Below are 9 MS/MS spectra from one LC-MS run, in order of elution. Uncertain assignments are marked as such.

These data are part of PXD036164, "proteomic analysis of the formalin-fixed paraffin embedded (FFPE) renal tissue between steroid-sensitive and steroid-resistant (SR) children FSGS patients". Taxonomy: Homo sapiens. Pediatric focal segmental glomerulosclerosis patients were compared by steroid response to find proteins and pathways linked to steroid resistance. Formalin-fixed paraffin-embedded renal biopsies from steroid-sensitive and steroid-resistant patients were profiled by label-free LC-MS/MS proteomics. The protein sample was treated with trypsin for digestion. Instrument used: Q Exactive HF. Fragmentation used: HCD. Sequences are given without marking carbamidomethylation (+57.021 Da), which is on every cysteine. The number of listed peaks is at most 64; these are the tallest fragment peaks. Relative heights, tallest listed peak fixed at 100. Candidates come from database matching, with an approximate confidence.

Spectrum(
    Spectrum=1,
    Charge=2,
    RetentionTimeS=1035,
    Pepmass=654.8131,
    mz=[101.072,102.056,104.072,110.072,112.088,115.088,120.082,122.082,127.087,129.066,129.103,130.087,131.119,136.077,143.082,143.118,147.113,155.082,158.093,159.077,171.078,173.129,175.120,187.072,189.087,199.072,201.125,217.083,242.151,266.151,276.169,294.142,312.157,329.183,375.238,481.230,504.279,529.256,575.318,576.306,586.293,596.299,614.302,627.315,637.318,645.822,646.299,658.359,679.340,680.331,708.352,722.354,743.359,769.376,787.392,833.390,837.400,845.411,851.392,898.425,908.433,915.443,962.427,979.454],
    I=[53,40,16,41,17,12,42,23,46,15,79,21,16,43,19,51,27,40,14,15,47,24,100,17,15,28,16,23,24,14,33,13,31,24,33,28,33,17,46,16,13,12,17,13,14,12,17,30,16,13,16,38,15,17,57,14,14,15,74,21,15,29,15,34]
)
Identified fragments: 175.120 is y1 +R; 276.169 is y2 +T; 375.238 is y3 +V; 504.279 is y4 +E; 575.318 is y5 +A; 722.354 is y6 +M(+15.99); 851.392 is y7 +Q(+0.98); 979.454 is y8 +Q; 217.083 is b2 +ES; 158.093 is y1-NH3; 658.359 is y6-CH4SO; 833.390 is y7-H2O; 962.427 is y8-NH3; 481.230 is y8-H2O^2; 199.072 is b2-H2O; 312.157 is b3-H2O; 102.056 is a1; 189.087 is a2; 646.299 is p-NH3^2; 329.183 is internal SLQ; 101.072 is immonium Q; 112.088 is immonium R-NH3
Peptide: ESLQQ(+0.98)M(+15.99)AEVTR (confidence 98%)
Matched intensity: 42%; Cleavages seen: 9 of 10; From protein: Glucosidase 2 subunit beta (PRKCSH, P14314)

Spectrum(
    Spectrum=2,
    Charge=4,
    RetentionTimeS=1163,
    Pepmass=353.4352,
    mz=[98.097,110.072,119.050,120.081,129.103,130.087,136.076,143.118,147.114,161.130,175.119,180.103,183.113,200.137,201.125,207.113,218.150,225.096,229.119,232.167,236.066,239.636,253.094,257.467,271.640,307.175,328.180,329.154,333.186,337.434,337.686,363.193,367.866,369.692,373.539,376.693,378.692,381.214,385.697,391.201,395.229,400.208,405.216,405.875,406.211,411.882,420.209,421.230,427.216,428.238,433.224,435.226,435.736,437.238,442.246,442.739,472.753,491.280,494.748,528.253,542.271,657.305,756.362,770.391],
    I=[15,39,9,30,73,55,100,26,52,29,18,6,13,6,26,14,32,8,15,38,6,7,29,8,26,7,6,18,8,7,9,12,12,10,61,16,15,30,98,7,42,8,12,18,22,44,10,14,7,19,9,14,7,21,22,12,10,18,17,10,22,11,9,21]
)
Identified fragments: 147.114 is y1 +K; 218.150 is y2 +A; 381.214 is y3 +Y; 528.253 is y4 +M(+15.99); 756.362 is y6 +DL; 229.119 is b2 +LD; 328.180 is b5^2 +HK(+14.02)F; 770.391 is b6 +D; 385.697 is b6^2; 257.467 is b6^3; 129.103 is y1-H2O; 130.087 is y1-NH3; 376.693 is b6-H2O^2; 201.125 is a2; 337.434 is p-CH4SO^4; 253.094 is internal DH; 405.216 is internal K(+14.02)FD; 542.271 is internal DHK(+14.02)F; 110.072 is immonium H; 120.081 is immonium F; 136.076 is immonium Y; 337.686 is p-CH4SO^4+i
Peptide: LDHK(+14.02)FDLM(+15.99)YAK (confidence 75%); or LD(+14.02)HKFDLM(+15.99)YAK (confidence 10%)
The peaks do not settle the modification site.

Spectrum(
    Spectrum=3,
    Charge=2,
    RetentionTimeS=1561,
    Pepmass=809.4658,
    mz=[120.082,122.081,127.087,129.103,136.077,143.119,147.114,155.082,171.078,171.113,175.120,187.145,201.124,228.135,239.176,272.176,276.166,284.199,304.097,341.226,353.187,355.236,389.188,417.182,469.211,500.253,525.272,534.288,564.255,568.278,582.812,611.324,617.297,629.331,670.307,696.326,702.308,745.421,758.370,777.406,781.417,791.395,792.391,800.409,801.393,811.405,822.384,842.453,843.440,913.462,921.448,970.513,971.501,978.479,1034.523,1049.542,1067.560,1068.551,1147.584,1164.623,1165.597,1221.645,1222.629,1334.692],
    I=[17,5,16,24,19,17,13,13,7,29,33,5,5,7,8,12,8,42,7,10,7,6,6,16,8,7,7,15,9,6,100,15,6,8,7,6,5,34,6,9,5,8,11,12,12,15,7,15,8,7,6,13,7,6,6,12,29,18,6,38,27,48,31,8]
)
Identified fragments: 175.120 is y1 +R; 272.176 is y2 +P; 629.331 is y6; 842.453 is y8 +GK(+27.99); 970.513 is y10 +GA; 1067.560 is y11 +P; 534.288 is y11^2; 1164.623 is y12 +P; 582.812 is y12^2; 1221.645 is y13 +G; 611.324 is y13^2; 171.113 is b2 +AV; 284.199 is b3 +L; 1049.542 is y11-H2O; 525.272 is y11-H2O^2; 1147.584 is y12-NH3; 143.119 is a2; 127.087 is internal GP-CO; 155.082 is internal GP
Peptide: AVLLGPPGAGK(+27.99)GTQAPR (confidence 85%)
Matched intensity: 50%; Cleavages seen: 10 of 16; From protein: Adenylate kinase 2, mitochondrial (AK2, P54819)

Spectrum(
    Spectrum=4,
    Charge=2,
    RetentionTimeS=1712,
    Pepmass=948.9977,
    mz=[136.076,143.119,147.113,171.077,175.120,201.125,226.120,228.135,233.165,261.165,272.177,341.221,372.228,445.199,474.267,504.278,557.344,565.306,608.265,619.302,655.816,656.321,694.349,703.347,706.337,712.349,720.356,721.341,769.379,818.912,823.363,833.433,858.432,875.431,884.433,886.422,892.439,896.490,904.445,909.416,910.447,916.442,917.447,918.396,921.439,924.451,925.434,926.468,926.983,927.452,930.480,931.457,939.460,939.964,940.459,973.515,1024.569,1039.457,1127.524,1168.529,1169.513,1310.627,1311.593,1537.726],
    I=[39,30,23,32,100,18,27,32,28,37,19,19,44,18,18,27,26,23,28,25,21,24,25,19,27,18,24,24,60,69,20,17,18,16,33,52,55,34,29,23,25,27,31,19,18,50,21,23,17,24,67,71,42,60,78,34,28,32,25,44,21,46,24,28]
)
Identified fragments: 175.120 is y1 +R; 565.306 is y4 +YNL; 694.349 is y5 +E; 924.451 is y7 +TE; 1039.457 is y8 +D; 1168.529 is y9 +E; 1310.627 is y10 +K(+14.02); 655.816 is y10^2; 712.349 is y11^2 +I; 1537.726 is y13 +GG; 769.379 is y13^2; 818.912 is y14^2 +V; 892.439 is y15^2 +F; 261.165 is b2 +IF; 474.267 is b5 +VGG; 703.347 is y11-H2O^2; 233.165 is a2; 940.459 is p-NH3^2; 228.135 is internal GGI; 136.076 is immonium Y; 656.321 is y10^2+i
Peptide: IFVGGIK(+14.02)EDTEEYNLR (confidence 90%)
Matched intensity: 41%; Cleavages seen: 11 of 15; From protein: Heterogeneous nuclear ribonucleoprotein A3 (HNRNPA3, P51991)

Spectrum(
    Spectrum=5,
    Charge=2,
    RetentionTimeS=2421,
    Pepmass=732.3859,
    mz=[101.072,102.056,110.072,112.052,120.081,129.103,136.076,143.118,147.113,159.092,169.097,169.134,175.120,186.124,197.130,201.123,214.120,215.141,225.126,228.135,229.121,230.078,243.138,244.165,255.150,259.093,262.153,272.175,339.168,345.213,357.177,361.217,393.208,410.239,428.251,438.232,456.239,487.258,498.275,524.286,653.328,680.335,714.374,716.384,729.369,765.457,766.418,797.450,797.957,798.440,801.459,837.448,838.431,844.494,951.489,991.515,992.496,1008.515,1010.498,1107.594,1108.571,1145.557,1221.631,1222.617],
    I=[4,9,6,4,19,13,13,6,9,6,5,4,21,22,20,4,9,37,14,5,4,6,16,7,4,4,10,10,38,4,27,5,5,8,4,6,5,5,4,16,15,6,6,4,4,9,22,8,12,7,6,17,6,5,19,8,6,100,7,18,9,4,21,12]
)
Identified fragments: 175.120 is y1 +R; 262.153 is y2 +S; 361.217 is y3 +V; 524.286 is y4 +Y; 653.328 is y5 +E; 766.418 is y6 +L; 837.448 is y7 +A; 951.489 is y8 +N; 1008.515 is y9 +G; 1107.594 is y10 +V; 1221.631 is y11 +N; 243.138 is b2 +Q(+0.98)I; 357.177 is b3 +N; 456.239 is b4 +V; 225.126 is b2-H2O; 339.168 is b3-H2O; 438.232 is b4-H2O; 680.335 is b7-H2O; 102.056 is a1; 215.141 is a2; 428.251 is a4; 186.124 is internal NV-CO; 214.120 is internal NV; 228.135 is internal IN; 136.076 is immonium Y
Peptide: Q(+0.98)INVGNALEYVSR (confidence 99%)
Matched intensity: 64%; Cleavages seen: 11 of 12; From protein: Collagen alpha-3(VI) chain (COL6A3, P12111)

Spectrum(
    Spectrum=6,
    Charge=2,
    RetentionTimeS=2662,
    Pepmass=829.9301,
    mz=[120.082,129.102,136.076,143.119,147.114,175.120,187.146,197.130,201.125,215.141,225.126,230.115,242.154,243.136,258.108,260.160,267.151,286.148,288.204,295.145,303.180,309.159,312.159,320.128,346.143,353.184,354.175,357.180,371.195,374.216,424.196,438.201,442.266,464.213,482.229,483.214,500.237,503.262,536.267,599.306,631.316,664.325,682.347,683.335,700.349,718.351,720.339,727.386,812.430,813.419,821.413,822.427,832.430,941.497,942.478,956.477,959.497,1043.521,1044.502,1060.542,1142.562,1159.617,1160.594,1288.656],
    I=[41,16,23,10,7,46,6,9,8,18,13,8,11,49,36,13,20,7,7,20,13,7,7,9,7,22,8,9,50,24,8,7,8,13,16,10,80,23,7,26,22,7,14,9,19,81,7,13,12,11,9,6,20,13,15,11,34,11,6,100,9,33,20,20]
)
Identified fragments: 175.120 is y1 +R; 303.180 is y2 +Q; 374.216 is y3 +A; 503.262 is y4 +E; 631.316 is y5 +Q; 718.351 is y6 +S; 959.497 is y8 +QL; 1060.542 is y9 +T; 1159.617 is y10 +V; 1288.656 is y11 +E; 243.136 is b2 +(+27.99)-TL; 371.195 is b3 +Q; 500.237 is b4 +E; 599.306 is b5 +V; 700.349 is b6 +T; 941.497 is b8 +QL; 813.419 is y7-H2O; 942.478 is y8-NH3; 1043.521 is y9-NH3; 225.126 is b2-H2O; 353.184 is b3-H2O; 482.229 is b4-H2O; 483.214 is b4-NH3; 682.347 is b6-H2O; 683.335 is b6-NH3; 215.141 is a2; 821.413 is p-NH3^2; 201.125 is internal VT; 230.115 is internal TQ; 258.108 is internal QE; 357.180 is internal QEV; 442.266 is internal VTQL
Peptide: (+27.99)-TLQEVTQLSQEAQR (confidence 80%); or T(+27.99)LQEVTQLSQEAQR (confidence 5%)
The peaks do not settle the modification site.
From protein: Trifunctional enzyme subunit alpha, mitochondrial (HADHA, P40939)

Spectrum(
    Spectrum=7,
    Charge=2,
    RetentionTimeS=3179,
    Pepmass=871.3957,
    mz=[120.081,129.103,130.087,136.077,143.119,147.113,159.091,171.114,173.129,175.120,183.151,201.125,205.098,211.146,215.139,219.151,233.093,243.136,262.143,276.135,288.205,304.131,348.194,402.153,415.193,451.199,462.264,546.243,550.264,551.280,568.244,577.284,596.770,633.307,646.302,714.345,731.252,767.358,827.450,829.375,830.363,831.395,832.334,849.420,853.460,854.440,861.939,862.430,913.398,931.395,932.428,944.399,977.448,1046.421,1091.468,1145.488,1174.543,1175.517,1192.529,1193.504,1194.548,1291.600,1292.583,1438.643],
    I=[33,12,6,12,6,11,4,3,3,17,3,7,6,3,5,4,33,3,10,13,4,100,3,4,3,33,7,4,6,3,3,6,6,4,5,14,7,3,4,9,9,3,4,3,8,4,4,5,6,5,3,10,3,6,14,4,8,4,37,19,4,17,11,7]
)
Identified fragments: 147.113 is y1 +K; 262.143 is y2 +D; 462.264 is y4 +TV; 577.284 is y5 +D; 714.345 is y6 +H; 829.375 is y7 +D; 415.193 is y7^2; 944.399 is y8 +D; 1091.468 is y9 +F; 546.243 is y9^2; 1192.529 is y10 +T; 596.770 is y10^2; 1291.600 is y11 +V; 646.302 is y11^2; 1438.643 is y12 +F; 233.093 is b2 +(+27.99)-GF; 304.131 is b3 +A; 451.199 is b4 +F; 550.264 is b5 +V; 913.398 is b8 +TFD; 129.103 is y1-H2O; 130.087 is y1-NH3; 633.307 is b6-H2O; 205.098 is a2; 276.135 is a3; 173.129 is internal VT-CO; 201.125 is internal VT; 348.194 is internal FVT; 120.081 is immonium F
Peptide: (+27.99)-GFAFVTFDDHDTVDK (confidence 85%)
Matched intensity: 68%; Cleavages seen: 12 of 14; From protein: Heterogeneous nuclear ribonucleoprotein A3 (HNRNPA3, P51991)

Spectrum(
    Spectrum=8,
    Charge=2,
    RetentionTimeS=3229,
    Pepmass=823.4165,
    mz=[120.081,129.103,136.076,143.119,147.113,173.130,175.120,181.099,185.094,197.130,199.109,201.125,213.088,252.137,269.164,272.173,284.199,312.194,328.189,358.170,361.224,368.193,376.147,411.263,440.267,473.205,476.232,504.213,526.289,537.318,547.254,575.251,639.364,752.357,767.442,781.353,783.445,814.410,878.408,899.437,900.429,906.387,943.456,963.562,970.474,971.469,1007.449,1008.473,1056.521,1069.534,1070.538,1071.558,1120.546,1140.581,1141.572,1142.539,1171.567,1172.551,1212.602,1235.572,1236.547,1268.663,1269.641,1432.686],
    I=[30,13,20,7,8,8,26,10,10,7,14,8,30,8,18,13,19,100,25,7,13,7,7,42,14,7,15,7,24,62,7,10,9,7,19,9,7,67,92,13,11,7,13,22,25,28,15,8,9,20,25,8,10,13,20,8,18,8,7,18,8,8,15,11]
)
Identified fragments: 175.120 is y1 +R; 361.224 is y3 +SV; 781.353 is y7; 878.408 is y8 +P; 1007.449 is y9 +E; 1120.546 is y10 +L; 1235.572 is y11 +D; 199.109 is b2 +(+27.99)-AV; 312.194 is b3 +L; 411.263 is b4 +V; 526.289 is b5 +D; 943.456 is y9-CH4SO; 1171.567 is y11-CH4SO; 181.099 is b2-H2O; 284.199 is a3; 814.410 is p-H2O^2; 328.189 is internal LVD
Peptide: (+27.99)-AVLVDLEPGTM(+15.99)DSVR (confidence 70%); or (+27.99)-AVLVDLEP(+15.99)GTMDSVR (confidence 20%)
The peaks do not settle the modification site.

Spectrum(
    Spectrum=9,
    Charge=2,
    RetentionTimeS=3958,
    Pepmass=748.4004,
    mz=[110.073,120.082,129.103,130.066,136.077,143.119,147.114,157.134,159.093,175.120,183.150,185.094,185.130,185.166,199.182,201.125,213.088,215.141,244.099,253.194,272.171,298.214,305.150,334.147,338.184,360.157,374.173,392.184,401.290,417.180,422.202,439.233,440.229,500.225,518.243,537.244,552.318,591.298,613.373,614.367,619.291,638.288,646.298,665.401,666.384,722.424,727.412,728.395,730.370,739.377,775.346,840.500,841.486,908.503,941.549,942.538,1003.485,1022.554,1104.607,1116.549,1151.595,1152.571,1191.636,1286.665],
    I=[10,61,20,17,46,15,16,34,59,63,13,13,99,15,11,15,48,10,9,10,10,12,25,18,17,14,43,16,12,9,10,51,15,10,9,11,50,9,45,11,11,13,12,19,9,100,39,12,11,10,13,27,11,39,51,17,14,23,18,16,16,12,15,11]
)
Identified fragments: 175.120 is y1 +R; 401.290 is y3 +LI; 613.373 is y5 +PD; 727.412 is y6 +N; 840.500 is y7 +L; 941.549 is y8 +T; 1104.607 is y9 +Y; 1191.636 is y10 +S; 305.150 is b2 +(+27.99)-YL; 392.184 is b3 +S; 374.173 is b3-H2O; 537.244 is b4-H2O; 638.288 is b5-H2O; 136.077 is immonium Y
Peptide: (+27.99)-YLSYTLNPDLIR (confidence 90%)
Matched intensity: 28%; Cleavages seen: 8 of 11; From protein: Aminopeptidase N (ANPEP, P15144)